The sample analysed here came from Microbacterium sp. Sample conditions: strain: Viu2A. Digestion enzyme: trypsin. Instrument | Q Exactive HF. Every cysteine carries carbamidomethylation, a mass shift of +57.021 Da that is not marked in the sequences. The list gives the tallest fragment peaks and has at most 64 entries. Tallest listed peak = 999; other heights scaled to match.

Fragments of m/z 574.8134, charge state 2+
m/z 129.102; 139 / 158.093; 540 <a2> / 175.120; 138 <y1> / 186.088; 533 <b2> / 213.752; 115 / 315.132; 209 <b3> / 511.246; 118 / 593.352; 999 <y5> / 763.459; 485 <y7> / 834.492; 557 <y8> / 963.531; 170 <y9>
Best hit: NAEAGIPAHIR, 0.99
Mass error: +2.1 ppm
Intensity explained: 91%
Cleavages seen: 5 of 10
Precursor neutral mass: 1147.612 Da
Residues the ladder does not order: N1-A2, G5-I6, P7-I10